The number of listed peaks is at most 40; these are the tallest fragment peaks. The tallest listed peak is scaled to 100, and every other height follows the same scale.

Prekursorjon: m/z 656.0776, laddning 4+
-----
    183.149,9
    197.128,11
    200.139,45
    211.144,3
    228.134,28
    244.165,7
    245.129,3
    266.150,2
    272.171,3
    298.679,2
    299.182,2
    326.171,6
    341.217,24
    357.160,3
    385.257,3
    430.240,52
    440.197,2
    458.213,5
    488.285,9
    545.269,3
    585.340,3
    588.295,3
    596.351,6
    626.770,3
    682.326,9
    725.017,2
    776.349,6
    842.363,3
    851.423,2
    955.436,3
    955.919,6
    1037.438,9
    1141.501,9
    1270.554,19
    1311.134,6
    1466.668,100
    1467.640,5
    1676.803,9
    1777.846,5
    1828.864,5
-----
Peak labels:
y4 430.240
y5 545.269
y6 682.326
y7 842.363
y8 955.436
y10 1141.501
y11 1270.554
y13 1466.668
y15 1676.803
y16 1777.846
b2 228.134
b3 341.217
b4 488.285
b5 585.340
y11-H2O^2 626.770
a2 200.139
internal PL-CO 183.149
internal PV 197.128
internal PL 211.144
internal FP 245.129
internal PVE 326.171
internal PVC[Carbamidomethyl] 357.160
Proposed peptide: [Carbamidomethyl]-GLLFPVC[Carbamidomethyl]TPLPVEGELC[Carbamidomethyl]HDPASR
Confidence in the match: leaning
Competing matches: none
Measured neutral mass: 2620.281 Da

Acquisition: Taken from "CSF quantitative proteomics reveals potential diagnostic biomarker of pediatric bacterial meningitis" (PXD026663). Source species: Homo sapiens. CSF 50 ul, RapigestSF denaturation, DTT reduction, IAM alkylation, overnight trypsin digestion, desalting; nanoLC (EASY-nLC 1000) Q Exactive Plus, 120 min gradient, DDA HCD. Cleavage enzyme: trypsin. Fragment peaks have been charge-reduced to 1+ wherever their charge could be determined.